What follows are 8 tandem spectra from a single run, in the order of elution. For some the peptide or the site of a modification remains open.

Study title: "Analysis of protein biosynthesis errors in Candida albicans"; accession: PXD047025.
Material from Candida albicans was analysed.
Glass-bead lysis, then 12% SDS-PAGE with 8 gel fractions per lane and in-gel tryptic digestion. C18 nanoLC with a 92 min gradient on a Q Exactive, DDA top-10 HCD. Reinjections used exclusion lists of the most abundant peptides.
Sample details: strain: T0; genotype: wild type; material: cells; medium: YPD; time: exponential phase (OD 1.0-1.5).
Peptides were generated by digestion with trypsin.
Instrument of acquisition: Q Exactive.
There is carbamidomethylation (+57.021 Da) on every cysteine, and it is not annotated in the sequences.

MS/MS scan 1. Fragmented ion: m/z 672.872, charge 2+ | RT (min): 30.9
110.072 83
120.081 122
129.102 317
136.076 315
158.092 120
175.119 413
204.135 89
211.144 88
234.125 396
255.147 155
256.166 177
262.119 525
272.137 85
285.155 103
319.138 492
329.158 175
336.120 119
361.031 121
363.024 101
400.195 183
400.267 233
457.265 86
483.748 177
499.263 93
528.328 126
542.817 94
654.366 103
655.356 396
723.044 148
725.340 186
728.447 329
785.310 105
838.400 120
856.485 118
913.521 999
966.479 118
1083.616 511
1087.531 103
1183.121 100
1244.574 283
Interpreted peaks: 175.119 [y1]; 400.267 [y3]; 528.328 [y4]; 728.447 [y6]; 856.485 [y7]; 913.521 [y8]; 457.265 [y8++]; 1083.616 [y10]; 262.119 [b2]; 319.138 [b3]; 158.092 [y1-NH3]; 234.125 [a2]; 120.081 [immonium F]
Possible sequences: {"NFGIGQSIQPKR": "high, 99%"}

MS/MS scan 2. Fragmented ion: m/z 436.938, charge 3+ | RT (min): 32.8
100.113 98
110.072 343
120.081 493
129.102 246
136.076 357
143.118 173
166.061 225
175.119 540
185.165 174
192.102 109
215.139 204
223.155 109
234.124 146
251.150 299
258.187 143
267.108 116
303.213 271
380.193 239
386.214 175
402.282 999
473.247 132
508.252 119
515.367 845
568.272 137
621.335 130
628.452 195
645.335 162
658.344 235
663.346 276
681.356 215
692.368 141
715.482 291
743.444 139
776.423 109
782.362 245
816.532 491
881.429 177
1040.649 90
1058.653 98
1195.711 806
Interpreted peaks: 175.119 [y1]; 303.213 [y2]; 402.282 [y3]; 515.367 [y4]; 258.187 [y4++]; 628.452 [y5]; 715.482 [y6]; 816.532 [y7]; 1058.653 [y9]; 1195.711 [y10]; 251.150 [b2]; 380.193 [b3]; 681.356 [b6]; 1040.649 [y9-H2O]; 663.346 [b6-H2O]; 776.423 [b7-H2O]; 223.155 [a2]; 215.139 [internal-LT]; 267.108 [internal-HE]; 110.072 [immonium H]
Possible sequences: {"IHELTSLIVKR": "high, 99%"}

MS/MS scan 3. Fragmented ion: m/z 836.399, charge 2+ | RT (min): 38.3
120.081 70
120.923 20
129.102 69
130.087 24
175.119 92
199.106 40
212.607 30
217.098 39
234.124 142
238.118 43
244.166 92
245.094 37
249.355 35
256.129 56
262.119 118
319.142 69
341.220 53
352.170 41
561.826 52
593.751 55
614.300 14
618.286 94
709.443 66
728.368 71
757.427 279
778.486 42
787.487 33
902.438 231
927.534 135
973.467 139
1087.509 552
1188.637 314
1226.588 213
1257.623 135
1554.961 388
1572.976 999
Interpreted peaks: 175.119 [y1]; 618.286 [y5]; 902.438 [y8]; 973.467 [y9]; 1087.509 [y10]; 1257.623 [y12]; 728.368 [y14++]; 238.118 [internal-PTG-H2O]; 256.129 [internal-PTG]
Possible sequences: {"DTPTGINAGNIEQADR": "fairly high, 90%"}

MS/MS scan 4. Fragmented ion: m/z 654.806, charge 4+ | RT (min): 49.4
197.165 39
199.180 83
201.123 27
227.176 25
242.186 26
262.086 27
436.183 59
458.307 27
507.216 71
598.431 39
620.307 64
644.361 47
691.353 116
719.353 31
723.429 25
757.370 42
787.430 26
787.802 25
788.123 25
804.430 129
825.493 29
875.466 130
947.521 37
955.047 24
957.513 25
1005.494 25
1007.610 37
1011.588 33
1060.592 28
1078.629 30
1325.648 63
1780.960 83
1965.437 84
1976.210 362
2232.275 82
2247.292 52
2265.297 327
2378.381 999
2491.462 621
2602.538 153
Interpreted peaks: 458.307 [y4]; 723.429 [y6]; 262.086 [b2]
Possible sequences: {"M[Oxidation]NSGGPGGDRFALLNCDDHQGLLR": "low, 60%"}
Probably co-isolated: KIISSDARGVIGVVAGGGRIDKPLLK (4+, m/z 655.65): 242.186 [b2]; 598.431 [y5]; 644.361 [b6]; 1976.210 [y20]; 2247.292 [b23]; 2265.297 [y23]; 2378.381 [y24]; 2491.462 [y25]

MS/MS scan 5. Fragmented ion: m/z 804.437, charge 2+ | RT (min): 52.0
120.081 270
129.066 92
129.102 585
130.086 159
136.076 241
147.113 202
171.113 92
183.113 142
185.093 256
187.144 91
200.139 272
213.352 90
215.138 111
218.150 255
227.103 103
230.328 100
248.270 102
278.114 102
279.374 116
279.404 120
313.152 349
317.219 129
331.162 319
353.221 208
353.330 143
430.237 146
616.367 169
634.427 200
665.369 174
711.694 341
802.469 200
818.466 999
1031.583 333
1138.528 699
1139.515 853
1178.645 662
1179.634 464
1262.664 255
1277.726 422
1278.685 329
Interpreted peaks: 147.113 [y1]; 218.150 [y2]; 317.219 [y3]; 616.367 [y6]; 818.466 [y8]; 1031.583 [y10]; 1178.645 [y11]; 1277.726 [y12]; 331.162 [b3]; 129.102 [y1-H2O]; 130.086 [y1-NH3]; 200.139 [y2-H2O]; 185.093 [b2-H2O]; 313.152 [b3-H2O]; 171.113 [internal-VA]; 120.081 [immonium F]
Possible sequences: {"TTQVFNVTTGELVAK": "high, 99%"}

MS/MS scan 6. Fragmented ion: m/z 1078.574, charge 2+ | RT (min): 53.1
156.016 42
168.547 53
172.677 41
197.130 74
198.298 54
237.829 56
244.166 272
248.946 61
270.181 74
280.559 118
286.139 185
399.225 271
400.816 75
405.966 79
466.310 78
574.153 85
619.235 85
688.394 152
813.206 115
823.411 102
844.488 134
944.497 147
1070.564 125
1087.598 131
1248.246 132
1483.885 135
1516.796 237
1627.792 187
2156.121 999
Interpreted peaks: 244.166 [y2]; 688.394 [y6]; 844.488 [y8]; 1087.598 [y10]; 1516.796 [y14]; 270.181 [b3]; 399.225 [b4]; 1070.564 [y10-NH3]; 1627.792 [y15-NH3]; 286.139 [internal-GVE]
Possible sequences: {"IGVEIQNSLDDKGVTLETPK": "fairly high, 90%"}

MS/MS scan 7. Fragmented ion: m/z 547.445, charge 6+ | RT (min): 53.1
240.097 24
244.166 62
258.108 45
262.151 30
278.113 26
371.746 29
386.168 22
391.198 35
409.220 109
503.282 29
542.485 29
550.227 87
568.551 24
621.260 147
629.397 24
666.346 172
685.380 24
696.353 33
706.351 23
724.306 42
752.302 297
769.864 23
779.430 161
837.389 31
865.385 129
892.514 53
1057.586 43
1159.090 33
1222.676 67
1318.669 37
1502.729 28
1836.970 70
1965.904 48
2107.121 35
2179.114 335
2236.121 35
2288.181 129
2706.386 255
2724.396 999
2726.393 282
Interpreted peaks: 244.166 [y2]; 629.397 [y5]; 371.746 [y6++]; 1057.586 [y9]; 2724.396 [y23]; 258.108 [b3]; 386.168 [b4]; 2236.121 [y18-NH3]; 1318.669 [y22-NH3++]; 2706.386 [y23-H2O]; 240.097 [b3-H2O]
Possible sequences: {"GAEQLGAGDVEKEYPHLNQWAEDIKKEPK": "fairly high, 90%"}

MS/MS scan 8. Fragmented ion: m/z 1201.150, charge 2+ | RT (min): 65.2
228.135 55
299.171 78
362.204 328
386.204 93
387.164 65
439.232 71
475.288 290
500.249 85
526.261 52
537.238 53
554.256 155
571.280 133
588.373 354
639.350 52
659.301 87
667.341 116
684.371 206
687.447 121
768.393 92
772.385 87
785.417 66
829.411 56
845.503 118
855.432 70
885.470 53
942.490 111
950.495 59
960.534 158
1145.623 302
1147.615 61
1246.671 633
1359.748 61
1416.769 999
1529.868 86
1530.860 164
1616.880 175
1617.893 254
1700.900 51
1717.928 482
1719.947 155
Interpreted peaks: 362.204 [y3]; 475.288 [y4]; 588.373 [y5]; 687.447 [y6]; 845.503 [y8]; 960.534 [y9]; 1145.623 [y11]; 1246.671 [y12]; 1359.748 [y13]; 1416.769 [y14]; 1529.868 [y15]; 1616.880 [y16]; 1717.928 [y17]; 299.171 [b3]; 386.204 [b4]; 571.280 [b6]; 684.371 [b7]; 785.417 [b8]; 1700.900 [y17-NH3]; 439.232 [b5-H2O]; 554.256 [b6-NH3]; 667.341 [b7-NH3]; 768.393 [b8-NH3]; 855.432 [b9-NH3]; 228.135 [internal-IN]; 387.164 [internal-NSAN]; 1617.893 [y16 isotope]
Possible sequences: {"AINSANITSLGITGQDSAVIISQK": "high, 99%"}